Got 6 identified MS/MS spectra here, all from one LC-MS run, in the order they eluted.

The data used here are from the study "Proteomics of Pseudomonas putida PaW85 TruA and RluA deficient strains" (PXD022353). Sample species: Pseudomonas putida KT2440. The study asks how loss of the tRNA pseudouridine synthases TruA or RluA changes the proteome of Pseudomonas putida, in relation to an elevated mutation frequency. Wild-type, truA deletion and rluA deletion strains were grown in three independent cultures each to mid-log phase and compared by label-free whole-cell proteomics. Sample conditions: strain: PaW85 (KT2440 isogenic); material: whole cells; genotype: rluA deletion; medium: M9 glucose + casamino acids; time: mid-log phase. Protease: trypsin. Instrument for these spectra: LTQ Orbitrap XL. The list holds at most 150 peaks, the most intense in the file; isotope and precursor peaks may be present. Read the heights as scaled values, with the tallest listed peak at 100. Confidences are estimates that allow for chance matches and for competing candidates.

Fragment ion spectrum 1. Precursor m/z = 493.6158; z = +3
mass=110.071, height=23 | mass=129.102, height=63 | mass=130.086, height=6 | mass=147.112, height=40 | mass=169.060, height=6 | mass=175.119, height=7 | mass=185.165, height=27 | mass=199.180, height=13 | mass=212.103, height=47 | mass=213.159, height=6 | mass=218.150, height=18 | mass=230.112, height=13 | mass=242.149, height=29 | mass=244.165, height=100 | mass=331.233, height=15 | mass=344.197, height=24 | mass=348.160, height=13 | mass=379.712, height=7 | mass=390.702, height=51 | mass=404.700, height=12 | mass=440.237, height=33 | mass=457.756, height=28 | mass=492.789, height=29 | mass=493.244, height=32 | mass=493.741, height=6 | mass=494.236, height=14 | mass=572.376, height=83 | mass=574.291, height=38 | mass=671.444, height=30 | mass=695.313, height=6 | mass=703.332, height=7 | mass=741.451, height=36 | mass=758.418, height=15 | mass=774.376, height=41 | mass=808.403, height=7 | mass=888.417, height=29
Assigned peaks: 110.071 Imm-H, 129.102 y1-H2O, 130.086 y1-NH3, 147.112 y1, 169.060 b2-NH3, 218.150 y2, 331.233 y3, 348.160 b6++, 404.700 b7++, 572.376 y5, 671.444 y6, 695.313 b6, 808.403 b7
Sequences that fit:
  GQHEKDIVLQIAK	99%

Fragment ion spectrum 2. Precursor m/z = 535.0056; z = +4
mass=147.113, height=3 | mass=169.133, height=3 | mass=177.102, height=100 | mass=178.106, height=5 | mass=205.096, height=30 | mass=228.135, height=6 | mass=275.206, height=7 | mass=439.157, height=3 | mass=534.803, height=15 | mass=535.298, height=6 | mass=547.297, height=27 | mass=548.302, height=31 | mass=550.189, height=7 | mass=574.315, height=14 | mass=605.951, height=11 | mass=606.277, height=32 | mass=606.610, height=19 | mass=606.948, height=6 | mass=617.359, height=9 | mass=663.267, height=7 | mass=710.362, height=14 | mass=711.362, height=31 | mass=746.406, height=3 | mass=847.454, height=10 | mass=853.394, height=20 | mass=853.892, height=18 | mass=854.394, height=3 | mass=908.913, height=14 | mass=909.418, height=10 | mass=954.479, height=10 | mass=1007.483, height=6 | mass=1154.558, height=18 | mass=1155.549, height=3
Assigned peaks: 147.113 y1, 177.102 a2, 178.106 a2 iso1, 205.096 b2, 228.135 VQ internal, 275.206 y2, 439.157 DDAH internal, 617.359 y5, 746.406 y6, 847.454 y7, 853.394 y14++, 853.892 y14++ iso1, 854.394 y14++ iso2, 908.913 y15-NH3++, 909.418 y15-NH3++ iso1, 1007.483 y8, 1154.558 y9
Sequences that fit:
  GFVQDDAHIFC[+57.0215]TEDQVKK	99%

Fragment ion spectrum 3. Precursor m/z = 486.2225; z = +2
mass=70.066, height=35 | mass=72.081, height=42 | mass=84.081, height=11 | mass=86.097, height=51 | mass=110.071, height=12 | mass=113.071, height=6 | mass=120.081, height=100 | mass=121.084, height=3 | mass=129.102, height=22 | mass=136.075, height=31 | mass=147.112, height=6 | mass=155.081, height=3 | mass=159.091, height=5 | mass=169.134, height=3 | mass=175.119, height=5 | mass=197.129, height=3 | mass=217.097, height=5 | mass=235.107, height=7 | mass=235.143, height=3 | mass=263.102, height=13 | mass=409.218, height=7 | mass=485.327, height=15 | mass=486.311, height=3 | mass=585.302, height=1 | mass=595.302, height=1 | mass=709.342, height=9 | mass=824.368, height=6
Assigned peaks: 120.081 Imm-F, 121.084 Imm-F iso1, 159.091 Imm-W, 175.119 y1, 235.107 a2, 263.102 b2, 409.218 y3, 595.302 y4, 709.342 y5, 824.368 y6
Sequences that fit:
  FDNWFSR	99%

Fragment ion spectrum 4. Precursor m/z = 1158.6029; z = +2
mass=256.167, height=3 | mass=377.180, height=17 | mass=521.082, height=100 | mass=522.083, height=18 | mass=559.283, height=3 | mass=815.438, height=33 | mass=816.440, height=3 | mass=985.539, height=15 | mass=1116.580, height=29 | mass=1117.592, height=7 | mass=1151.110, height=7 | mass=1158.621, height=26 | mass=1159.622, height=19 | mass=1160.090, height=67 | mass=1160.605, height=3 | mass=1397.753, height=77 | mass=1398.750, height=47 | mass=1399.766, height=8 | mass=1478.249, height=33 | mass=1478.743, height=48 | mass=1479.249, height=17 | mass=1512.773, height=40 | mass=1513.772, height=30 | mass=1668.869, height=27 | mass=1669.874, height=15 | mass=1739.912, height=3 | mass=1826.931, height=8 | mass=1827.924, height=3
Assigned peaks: 256.167 b3, 377.180 AAYA internal, 559.283 b6-H2O, 815.438 y8, 816.440 y8 iso1, 985.539 y10, 1116.580 y11, 1117.592 y11 iso1, 1397.753 y14, 1398.750 y14 iso1, 1512.773 y15, 1513.772 y15 iso1, 1668.869 y17, 1669.874 y17 iso1, 1739.912 y18, 1826.931 y19, 1827.924 y19 iso1
Sequences that fit:
  IAAYASAGVDPAIMGIGPVSATQR	90%

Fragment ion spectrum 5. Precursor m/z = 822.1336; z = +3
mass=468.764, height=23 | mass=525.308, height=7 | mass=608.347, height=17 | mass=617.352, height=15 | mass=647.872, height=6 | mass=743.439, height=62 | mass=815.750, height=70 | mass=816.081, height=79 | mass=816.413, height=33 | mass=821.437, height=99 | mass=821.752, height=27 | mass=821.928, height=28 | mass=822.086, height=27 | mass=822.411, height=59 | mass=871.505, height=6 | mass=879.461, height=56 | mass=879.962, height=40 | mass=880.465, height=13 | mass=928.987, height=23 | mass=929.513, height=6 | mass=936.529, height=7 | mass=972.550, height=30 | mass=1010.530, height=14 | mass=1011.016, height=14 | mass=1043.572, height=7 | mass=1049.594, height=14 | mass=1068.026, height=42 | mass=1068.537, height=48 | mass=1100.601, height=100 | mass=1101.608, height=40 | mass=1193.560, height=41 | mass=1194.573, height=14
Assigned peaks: 468.764 b8++, 525.308 b9++, 617.352 b11-H2O++, 743.439 y7, 871.505 y8, 936.529 b8, 972.550 y9, 1043.572 y10, 1049.594 b9, 1100.601 y11, 1101.608 y11 iso1
Sequences that fit:
  VEVRPNQLLTTLGATQGLDLVAR	90%

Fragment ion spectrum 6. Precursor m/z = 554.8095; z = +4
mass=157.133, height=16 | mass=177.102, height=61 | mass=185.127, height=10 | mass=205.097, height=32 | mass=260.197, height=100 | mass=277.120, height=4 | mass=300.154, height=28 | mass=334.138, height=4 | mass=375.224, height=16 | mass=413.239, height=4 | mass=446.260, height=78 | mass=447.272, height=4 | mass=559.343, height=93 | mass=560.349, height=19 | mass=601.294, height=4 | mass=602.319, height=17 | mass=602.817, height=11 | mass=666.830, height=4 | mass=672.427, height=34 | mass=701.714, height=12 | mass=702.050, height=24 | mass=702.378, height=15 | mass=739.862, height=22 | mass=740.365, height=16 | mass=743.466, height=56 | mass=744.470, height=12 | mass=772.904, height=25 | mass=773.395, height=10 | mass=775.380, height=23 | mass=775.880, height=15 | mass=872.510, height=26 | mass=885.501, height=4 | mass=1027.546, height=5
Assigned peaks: 157.133 AL-CO internal, 177.102 GF-CO internal, 185.127 AL internal, 205.097 GF internal, 260.197 y2, 277.120 FE internal, 300.154 VEA internal, 334.138 GFE internal, 375.224 y3, 413.239 VEAL internal, 446.260 y4, 559.343 y5, 560.349 y5 iso1, 672.427 y6, 701.714 y19+++, 702.050 y19+++ iso1, 743.466 y7, 744.470 y7 iso1, 772.904 b14++, 872.510 y8, 885.501 y16++
Sequences that fit:
  IGFEADKLKENVEALIADLK	90%